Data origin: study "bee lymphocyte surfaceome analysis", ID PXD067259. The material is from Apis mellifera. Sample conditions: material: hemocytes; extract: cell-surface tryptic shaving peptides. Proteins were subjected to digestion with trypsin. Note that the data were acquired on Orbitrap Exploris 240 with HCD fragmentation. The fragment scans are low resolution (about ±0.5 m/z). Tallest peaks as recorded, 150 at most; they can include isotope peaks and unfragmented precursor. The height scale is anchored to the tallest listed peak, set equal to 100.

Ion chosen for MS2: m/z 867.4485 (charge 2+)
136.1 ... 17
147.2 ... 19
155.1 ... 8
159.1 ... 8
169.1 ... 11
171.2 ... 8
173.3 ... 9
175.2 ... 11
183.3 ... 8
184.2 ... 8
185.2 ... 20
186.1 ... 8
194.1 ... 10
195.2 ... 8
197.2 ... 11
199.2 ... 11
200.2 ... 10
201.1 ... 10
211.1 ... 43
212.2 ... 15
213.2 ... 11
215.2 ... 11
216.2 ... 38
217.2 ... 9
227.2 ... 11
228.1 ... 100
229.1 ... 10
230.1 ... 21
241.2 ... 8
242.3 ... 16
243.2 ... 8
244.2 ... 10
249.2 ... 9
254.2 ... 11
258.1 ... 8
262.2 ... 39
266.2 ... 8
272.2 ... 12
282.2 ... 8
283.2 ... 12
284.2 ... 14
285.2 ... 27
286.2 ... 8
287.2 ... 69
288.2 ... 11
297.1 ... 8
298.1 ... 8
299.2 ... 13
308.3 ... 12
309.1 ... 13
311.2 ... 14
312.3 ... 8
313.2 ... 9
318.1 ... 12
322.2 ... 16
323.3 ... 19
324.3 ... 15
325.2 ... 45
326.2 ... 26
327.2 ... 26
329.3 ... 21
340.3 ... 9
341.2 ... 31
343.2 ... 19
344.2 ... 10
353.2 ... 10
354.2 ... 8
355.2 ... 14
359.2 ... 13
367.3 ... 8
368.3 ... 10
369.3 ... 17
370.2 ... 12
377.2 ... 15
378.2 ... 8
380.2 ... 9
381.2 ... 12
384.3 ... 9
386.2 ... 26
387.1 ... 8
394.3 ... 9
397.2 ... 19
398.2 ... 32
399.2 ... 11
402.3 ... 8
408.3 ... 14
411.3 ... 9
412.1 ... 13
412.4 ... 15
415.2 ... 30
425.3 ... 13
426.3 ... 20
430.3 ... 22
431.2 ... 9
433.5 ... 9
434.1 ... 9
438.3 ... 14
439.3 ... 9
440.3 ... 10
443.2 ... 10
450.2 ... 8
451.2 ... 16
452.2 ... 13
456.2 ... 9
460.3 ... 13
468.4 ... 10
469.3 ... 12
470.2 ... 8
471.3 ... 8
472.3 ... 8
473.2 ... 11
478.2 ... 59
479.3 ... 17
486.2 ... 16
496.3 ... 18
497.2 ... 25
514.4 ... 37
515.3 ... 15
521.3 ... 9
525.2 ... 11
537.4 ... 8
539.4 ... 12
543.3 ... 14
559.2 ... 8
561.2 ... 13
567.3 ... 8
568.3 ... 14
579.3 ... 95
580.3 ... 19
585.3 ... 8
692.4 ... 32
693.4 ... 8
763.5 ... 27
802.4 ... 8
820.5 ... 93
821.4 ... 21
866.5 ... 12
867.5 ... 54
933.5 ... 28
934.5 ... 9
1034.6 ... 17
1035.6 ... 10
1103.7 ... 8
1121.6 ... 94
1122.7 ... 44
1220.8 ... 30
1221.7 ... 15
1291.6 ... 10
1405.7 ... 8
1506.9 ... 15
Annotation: y1 (147.2) | b2-NH3 (211.1) | b2 (228.1) | y2-H2O (244.2) | y2 (262.2) | b3-H2O (311.2) | b3 (329.3) | y3-H2O (359.2) | y3 (377.2) | a4 (415.2) | b4-H2O (425.3) | b4-NH3 (426.3) | b4 (443.2) | y4-H2O (460.3) | y4 (478.2) | y4 M+1 (479.3) | b5-H2O (496.3) | b5-NH3 (497.2) | b5 (514.4) | b5 M+1 (515.3) | y5 (579.3) | y5 M+1 (580.3) | y6 (692.4) | y6 M+1 (693.4) | y7 (763.5) | y8-H2O (802.4) | y8 (820.5) | y8 M+1 (821.4) | y9 (933.5) | y9 M+1 (934.5) | y10 (1034.6) | y10 M+1 (1035.6) | y11-H2O (1103.7) | y11 (1121.6) | y11 M+1 (1122.7) | y12 (1220.8) | y12 M+1 (1221.7) | y13 (1291.6) | y14 (1405.7) | y15 (1506.9)
Leading candidate: VQTNAVSTIGAITTDDK
Assignment confidence: 0.99
Runners-up: none close
PTMs: none | Molecular formula: C72H124N20O29 | Calculated monoisotopic mass: 1732.8843 Da | Cleavages seen: 15 of 16 | Residues the ladder does not order: V1-Q2